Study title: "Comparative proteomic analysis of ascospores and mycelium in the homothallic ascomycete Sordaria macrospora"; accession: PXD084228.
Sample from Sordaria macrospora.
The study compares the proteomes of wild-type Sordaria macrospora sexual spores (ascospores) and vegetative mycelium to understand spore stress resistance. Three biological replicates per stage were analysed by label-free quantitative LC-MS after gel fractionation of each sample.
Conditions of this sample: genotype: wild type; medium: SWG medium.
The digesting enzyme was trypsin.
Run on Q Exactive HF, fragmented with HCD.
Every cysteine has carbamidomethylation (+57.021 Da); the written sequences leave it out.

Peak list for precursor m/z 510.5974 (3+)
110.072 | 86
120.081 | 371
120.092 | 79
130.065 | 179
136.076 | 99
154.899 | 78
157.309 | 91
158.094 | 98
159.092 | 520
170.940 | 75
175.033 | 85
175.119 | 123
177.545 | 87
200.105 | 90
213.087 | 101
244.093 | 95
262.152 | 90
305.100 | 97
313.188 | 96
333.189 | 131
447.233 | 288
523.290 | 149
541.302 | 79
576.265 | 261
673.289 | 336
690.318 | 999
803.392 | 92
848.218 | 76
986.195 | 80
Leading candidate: QAIIDWINENASR - confident, 99%
Chemical formula: C66H104N20O22
Monoisotopic mass: 1528.7634 Da
Precursor error: +4.5 ppm
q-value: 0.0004
Source protein: Glycosyl transferase family 1 domain-containing protein (SMACR_05699, A0A8S8ZNX9)
Position in protein: 475-487
Taxon: Sordaria macrospora
Observed mass: 1528.770 Da
Stretches of unproven order: Q1-A2, I4-D5, N8-E9
Explained peaks: y1-NH3 158.094; immonium W 159.092; y1 175.119; b2 200.105; int NE 244.093; y2 262.152; b3 313.188; y3 333.189; y4 447.233; b5-H2O 523.290; b5 541.302; y6-NH3 673.289; y6 690.318; y7 803.392